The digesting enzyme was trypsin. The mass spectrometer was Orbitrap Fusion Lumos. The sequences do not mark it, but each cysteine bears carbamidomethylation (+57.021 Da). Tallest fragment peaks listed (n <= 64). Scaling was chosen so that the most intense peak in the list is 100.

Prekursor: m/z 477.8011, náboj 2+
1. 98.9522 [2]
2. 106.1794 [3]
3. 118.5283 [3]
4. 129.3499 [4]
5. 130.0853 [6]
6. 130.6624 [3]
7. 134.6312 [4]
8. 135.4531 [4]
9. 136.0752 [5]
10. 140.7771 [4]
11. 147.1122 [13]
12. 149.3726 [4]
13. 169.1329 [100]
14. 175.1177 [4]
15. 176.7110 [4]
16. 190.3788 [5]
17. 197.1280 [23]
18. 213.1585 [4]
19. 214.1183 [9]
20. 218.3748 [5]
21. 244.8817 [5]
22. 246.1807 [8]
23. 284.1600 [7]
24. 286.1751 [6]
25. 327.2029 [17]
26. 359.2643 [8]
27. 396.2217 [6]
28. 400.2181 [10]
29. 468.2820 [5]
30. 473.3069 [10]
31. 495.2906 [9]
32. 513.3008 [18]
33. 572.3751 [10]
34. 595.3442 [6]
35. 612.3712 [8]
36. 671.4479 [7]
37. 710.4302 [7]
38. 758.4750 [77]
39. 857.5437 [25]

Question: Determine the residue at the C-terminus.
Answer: K = lysine.

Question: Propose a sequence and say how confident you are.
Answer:
* PVSVVNLVK [99%]

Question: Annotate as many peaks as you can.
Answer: {"y1+": 147.11, "y2+": 246.18, "y3+": 359.26, "y4+": 473.31, "y5+": 572.38, "y6+": 671.45, "y7+": 758.48, "y8+": 857.54, "b2+": 197.13, "b3+": 284.16, "y1-NH3+": 130.09, "a2+": 169.13, "internal LV": 213.16, "internal VN": 214.12, "internal VSV": 286.18, "internal VNL": 327.20, "internal SVVN": 400.22}